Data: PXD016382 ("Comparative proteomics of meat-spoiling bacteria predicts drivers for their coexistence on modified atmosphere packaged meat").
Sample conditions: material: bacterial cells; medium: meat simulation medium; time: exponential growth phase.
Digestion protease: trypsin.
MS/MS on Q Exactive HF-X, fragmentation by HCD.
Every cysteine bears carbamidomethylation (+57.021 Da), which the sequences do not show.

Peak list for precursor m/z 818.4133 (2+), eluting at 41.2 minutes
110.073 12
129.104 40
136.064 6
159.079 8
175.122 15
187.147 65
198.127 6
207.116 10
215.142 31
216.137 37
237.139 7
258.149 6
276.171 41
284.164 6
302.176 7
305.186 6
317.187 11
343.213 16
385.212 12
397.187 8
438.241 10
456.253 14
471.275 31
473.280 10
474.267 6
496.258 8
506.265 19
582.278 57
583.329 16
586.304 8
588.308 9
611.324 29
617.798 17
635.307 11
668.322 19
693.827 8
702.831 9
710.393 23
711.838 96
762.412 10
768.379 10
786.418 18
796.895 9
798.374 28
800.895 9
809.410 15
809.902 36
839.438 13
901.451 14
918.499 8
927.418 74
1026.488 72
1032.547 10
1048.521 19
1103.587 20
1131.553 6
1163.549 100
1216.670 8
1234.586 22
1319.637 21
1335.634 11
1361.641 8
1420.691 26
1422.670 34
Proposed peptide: SKTGVDFDSLDGAPAR
Probability correct: 0.99
Modified residues: none | Theoretical neutral mass: 1634.7900 Da | Error: +13.5 ppm | Intensity explained: 35% | Precursor neutral mass: 1634.812 Da | Stretches of unproven order: S1-K2, G4-V5, S9-L10, G12-A13, P14-A15
Marked peaks: 1163.549 y11 | 582.278 y11++ | 216.137 b2 | 809.902 precursor-NH3++ | 471.275 y5 | 1420.691 y14 | 1319.637 y13 | 1048.521 y10 | 786.418 y8 | 343.213 y3 | 809.410 precursor-H2O++ | 175.122 y1 | 456.253 b5-NH3 | 901.451 y9 | 317.187 b3 | 473.280 b5 | 588.308 b6 | 586.304 y6 | 198.127 b2-H2O | 258.149 int. TGV
Further peaks fit a co-eluting peptide: AYNAIANGVGETAVSAK/2 at m/z 818.43, with 305.186 y3 | 762.412 y8 | 918.499 y10 | 1032.547 y11 | 1103.587 y12 | 1216.670 y13